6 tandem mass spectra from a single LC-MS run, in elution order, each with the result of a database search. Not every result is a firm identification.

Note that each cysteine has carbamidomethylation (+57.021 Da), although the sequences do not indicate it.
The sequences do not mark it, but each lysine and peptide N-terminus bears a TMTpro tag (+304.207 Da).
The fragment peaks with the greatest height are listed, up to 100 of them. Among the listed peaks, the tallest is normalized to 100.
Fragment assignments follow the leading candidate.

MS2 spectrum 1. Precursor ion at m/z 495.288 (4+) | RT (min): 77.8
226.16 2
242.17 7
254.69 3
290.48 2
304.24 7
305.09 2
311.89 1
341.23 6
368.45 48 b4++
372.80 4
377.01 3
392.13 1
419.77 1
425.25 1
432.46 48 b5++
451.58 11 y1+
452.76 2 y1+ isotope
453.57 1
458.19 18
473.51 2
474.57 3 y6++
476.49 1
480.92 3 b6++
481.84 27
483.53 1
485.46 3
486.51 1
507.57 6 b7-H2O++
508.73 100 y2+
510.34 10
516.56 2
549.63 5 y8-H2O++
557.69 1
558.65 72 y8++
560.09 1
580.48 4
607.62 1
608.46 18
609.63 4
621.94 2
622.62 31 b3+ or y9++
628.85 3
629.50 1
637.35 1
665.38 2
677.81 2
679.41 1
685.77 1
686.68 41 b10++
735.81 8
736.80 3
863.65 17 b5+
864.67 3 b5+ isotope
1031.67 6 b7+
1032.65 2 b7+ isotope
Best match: SVMLQPAPQDVGK
Confidence: 0.99
Modified residues: only the fixed ones | Explained intensity: 71% | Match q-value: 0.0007 | From protein: S-arrestin (Sag, P20443)

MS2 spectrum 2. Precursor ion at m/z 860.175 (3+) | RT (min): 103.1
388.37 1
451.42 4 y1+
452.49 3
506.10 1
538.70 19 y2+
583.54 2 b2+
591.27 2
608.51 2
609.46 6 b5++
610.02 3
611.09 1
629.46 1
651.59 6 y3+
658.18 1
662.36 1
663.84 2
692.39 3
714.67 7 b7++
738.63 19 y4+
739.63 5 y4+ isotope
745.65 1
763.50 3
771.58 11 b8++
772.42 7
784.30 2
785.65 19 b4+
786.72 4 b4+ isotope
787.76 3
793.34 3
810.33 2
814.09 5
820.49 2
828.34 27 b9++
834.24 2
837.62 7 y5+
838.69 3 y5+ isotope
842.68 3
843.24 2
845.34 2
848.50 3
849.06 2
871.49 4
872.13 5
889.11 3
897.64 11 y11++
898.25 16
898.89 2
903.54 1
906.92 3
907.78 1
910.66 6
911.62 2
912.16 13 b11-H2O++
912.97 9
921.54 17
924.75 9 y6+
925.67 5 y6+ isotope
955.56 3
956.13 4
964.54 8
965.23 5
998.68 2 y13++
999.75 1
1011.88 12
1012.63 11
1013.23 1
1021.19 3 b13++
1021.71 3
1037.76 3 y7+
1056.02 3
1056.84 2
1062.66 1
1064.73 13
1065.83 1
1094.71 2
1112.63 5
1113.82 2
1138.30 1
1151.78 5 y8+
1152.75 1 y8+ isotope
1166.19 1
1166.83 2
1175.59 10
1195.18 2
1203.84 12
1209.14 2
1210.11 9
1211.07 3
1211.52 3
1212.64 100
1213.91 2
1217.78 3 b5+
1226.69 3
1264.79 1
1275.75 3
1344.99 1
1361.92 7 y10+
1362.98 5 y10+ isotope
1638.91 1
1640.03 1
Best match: FMSDKPLNLSVSLSK
Confidence: 0.99
Modified residues: only the fixed ones | Explained intensity: 36% | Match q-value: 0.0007 | From protein: S-arrestin (Sag, P20443)

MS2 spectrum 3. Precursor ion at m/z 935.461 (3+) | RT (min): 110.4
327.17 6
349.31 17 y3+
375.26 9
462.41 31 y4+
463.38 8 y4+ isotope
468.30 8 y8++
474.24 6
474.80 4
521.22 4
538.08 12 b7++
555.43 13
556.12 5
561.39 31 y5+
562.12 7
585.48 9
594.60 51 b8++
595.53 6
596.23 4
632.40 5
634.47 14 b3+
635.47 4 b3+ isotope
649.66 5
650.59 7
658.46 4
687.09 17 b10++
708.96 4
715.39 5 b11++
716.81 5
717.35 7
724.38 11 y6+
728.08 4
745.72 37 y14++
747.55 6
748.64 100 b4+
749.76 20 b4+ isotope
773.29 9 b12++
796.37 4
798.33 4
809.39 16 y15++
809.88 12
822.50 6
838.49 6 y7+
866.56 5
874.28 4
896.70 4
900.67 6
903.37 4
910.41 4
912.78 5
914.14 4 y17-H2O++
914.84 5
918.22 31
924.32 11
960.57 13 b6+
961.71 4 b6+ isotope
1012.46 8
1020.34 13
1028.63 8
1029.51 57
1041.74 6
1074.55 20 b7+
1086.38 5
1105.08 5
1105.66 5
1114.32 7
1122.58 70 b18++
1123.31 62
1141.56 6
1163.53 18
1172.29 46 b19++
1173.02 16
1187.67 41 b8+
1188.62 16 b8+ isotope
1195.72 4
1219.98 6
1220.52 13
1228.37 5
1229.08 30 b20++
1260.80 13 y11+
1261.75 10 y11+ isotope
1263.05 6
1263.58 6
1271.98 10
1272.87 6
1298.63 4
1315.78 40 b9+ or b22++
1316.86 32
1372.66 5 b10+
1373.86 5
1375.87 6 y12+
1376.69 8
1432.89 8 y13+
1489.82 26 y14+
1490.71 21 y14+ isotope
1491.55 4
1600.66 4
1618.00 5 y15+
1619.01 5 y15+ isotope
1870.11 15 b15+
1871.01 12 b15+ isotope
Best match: TDLNPDNLQGGDD[Dehydrated]LDPNYVLSSR
Confidence: 0.70
Also possible: TDLNPDNLQGGD[Dehydrated]DLDPNYVLSSR - 0.15; TDLNPDNLQGGDDLD[Dehydrated]PNYVLSSR - 0.05
The fragments leave the site open.
From protein: Creatine kinase B-type (Ckb, Q04447)

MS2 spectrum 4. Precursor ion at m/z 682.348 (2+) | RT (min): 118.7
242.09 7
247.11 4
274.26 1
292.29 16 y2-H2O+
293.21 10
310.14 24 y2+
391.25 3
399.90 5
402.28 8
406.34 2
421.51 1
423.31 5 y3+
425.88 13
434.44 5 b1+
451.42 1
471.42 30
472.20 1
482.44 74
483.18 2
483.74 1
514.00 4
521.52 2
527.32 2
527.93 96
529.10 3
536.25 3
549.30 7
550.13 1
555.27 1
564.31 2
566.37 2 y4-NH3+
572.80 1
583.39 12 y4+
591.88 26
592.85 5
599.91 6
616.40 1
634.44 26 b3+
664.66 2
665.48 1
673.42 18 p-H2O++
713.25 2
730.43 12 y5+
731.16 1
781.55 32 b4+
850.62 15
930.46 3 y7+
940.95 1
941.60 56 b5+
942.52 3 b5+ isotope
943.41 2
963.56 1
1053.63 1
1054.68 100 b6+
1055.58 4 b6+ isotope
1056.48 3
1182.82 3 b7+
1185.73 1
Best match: ESIFCIQY
Confidence: 0.99
Modified residues: only the fixed ones | Explained intensity: 48% | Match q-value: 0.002

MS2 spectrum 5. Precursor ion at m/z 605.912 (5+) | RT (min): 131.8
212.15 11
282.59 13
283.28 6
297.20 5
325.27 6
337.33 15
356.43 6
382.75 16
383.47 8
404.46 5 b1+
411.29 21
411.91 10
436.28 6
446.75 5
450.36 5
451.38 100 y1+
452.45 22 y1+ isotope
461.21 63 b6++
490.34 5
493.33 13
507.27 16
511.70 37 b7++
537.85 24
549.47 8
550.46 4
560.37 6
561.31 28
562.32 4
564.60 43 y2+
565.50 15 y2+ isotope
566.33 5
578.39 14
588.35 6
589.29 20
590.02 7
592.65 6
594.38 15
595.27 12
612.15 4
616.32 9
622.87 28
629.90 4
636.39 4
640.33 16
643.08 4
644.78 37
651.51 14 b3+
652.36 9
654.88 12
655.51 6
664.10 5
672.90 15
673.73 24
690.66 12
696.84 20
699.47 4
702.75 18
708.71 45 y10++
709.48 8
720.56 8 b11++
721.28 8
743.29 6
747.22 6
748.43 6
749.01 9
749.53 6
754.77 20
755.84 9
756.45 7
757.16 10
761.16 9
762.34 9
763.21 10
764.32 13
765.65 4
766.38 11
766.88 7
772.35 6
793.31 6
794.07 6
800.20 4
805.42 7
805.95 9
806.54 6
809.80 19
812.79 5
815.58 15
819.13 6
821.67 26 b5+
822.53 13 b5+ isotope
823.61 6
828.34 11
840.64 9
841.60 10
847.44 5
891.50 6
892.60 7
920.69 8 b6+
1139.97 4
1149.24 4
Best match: VSCLGVTDDGMAVATGSWDSFLK isolated at M+1
Confidence: 0.99
Modified residues: only the fixed ones | Explained intensity: 32% | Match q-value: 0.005

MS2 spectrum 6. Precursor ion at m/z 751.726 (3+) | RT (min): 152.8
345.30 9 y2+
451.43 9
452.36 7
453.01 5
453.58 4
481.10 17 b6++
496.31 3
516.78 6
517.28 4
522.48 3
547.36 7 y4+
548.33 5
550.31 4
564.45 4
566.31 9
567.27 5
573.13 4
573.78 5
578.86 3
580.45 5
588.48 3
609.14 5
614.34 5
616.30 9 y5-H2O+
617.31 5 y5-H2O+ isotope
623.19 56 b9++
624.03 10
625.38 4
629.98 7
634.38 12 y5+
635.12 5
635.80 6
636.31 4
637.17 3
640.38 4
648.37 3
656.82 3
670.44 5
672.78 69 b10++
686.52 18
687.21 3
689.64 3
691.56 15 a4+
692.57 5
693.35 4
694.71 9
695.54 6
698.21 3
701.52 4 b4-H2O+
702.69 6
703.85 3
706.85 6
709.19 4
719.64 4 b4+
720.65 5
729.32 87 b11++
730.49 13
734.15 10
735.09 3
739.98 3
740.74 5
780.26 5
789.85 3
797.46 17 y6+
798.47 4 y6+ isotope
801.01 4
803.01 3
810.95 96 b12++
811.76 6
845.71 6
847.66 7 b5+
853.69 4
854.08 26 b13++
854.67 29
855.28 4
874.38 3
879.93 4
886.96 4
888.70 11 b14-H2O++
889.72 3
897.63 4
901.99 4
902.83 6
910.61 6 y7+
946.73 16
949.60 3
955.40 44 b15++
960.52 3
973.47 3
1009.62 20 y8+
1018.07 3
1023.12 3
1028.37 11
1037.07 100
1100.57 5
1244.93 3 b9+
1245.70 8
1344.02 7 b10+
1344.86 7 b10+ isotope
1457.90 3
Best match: VSVEQIANVVLYSSDYY
Confidence: 0.90
Modified residues: only the fixed ones | Explained intensity: 51% | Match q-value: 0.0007 | From protein: S-arrestin (Sag, P20443)

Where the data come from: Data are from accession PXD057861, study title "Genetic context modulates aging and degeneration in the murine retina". Species: Mus musculus. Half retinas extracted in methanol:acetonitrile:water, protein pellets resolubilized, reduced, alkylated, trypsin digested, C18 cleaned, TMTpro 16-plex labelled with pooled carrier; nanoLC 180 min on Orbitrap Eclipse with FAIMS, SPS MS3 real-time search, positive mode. Recorded for this sample: material: retina; mixed conditions: nine mouse strains at 4, 12 and 18 months, both sexes, plus pooled carrier channel. The enzyme used for digestion was trypsin. MS2 spectra: CID, acquired on Orbitrap Eclipse. Fragment tolerance: 0.5 m/z.